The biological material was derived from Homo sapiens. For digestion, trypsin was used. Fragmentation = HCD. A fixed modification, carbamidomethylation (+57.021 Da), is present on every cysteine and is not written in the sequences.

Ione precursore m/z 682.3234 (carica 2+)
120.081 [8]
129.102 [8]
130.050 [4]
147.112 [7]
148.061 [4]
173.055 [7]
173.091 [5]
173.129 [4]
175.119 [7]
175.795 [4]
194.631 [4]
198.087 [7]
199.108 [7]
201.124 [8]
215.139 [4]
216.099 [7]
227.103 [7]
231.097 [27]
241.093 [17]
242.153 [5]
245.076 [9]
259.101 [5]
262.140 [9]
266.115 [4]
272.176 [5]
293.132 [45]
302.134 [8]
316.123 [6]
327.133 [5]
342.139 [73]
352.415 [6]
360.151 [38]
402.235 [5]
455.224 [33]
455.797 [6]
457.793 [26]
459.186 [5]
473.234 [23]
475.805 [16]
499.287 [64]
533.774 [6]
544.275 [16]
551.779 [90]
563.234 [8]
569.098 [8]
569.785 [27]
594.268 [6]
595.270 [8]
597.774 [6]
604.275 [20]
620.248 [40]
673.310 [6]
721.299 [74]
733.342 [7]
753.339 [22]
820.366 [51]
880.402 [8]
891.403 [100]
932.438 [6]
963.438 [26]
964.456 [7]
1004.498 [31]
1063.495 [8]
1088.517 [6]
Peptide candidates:
* [Carbamyl]-TNTLAVTGGEDDK - very high, 99%
Share of listed intensity explained: 52%
Bonds covered: 9 of 12
From protein: Angio-associated migratory cell protein (AAMP, Q13685)
Position in protein: 103-115
Organism: Homo sapiens
Observed mass: 1362.632 Da
Assignments:
120.081 [8] = n/a
129.102 [8] = y1-H2O
130.050 [4] = n/a
147.112 [7] = y1
148.061 [4] = n/a
173.055 [7] = n/a
173.091 [5] = n/a
173.129 [4] = VT-CO internal
175.119 [7] = n/a
175.795 [4] = n/a
194.631 [4] = n/a
198.087 [7] = NT-H2O internal
199.108 [7] = n/a
201.124 [8] = VT internal
215.139 [4] = TL internal
216.099 [7] = NT internal
227.103 [7] = n/a
231.097 [27] = n/a
241.093 [17] = b2-H2O
242.153 [5] = n/a
245.076 [9] = ED internal
259.101 [5] = b2
262.140 [9] = y2
266.115 [4] = n/a
272.176 [5] = n/a
293.132 [45] = n/a
302.134 [8] = n/a
316.123 [6] = n/a
327.133 [5] = n/a
342.139 [73] = b3-H2O
352.415 [6] = n/a
360.151 [38] = b3
402.235 [5] = n/a
455.224 [33] = b4-H2O
455.797 [6] = n/a
457.793 [26] = n/a
459.186 [5] = n/a
473.234 [23] = b4
475.805 [16] = n/a
499.287 [64] = n/a
533.774 [6] = n/a
544.275 [16] = b5
551.779 [90] = n/a
563.234 [8] = y5
569.098 [8] = n/a
569.785 [27] = n/a
594.268 [6] = n/a
595.270 [8] = n/a
597.774 [6] = n/a
604.275 [20] = n/a
620.248 [40] = y6
673.310 [6] = p-H2O 2+
721.299 [74] = y7
733.342 [7] = n/a
753.339 [22] = n/a
820.366 [51] = y8
880.402 [8] = n/a
891.403 [100] = y9
932.438 [6] = n/a
963.438 [26] = n/a
964.456 [7] = n/a
1004.498 [31] = y10
1063.495 [8] = n/a
1088.517 [6] = y11-NH3